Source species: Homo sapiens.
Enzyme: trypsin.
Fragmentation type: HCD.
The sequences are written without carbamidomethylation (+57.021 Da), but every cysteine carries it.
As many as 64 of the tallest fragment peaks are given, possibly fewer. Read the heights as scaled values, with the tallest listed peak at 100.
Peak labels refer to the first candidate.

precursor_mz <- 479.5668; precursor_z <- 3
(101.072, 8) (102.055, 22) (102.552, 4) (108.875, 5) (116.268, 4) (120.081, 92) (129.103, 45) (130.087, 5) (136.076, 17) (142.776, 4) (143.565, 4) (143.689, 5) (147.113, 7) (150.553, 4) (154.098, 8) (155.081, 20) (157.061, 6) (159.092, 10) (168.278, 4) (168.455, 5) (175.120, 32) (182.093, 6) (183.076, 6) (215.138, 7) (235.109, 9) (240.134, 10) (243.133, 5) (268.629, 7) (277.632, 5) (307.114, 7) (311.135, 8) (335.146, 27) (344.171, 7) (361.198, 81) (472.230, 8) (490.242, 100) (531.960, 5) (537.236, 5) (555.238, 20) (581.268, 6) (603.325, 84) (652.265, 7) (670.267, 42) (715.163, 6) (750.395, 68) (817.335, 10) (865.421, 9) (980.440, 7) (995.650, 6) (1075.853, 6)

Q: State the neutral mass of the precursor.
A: 1435.679 Da; that is (m/z − 1.00728) times 3.

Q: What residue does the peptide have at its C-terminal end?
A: Residue: arginine (R).

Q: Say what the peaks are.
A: 175.120 y1 +R; 361.198 y2 +W; 490.242 y3 +E; 603.325 y4 +L; 750.395 y5 +F; 865.421 y6 +N[Deamidated]; 980.440 y7 +D; 344.171 y2-NH3; 472.230 y3-H2O; 182.093 b2-H2O; 183.076 b2-NH3; 311.135 b3-H2O; 555.238 b5-NH3; 277.632 b5-H2O^2; 670.267 b6-NH3; 335.146 b6-H2O^2; 817.335 b7-NH3; 101.072 a1; 215.138 LE-CO internal; 243.133 LE internal; 102.055 imm. E; 120.081 imm. F; 159.092 imm. W

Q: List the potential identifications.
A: QAEKDN[Deamidated]FLEWR (0.99)

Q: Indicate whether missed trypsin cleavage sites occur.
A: 1 (after K4).

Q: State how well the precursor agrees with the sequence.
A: Calc. m/z 479.5650, error +3.7 ppm.

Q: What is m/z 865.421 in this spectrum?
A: That peak, m/z 865.421, is y6: the last 6 residues (NFLEWR), charge 1+.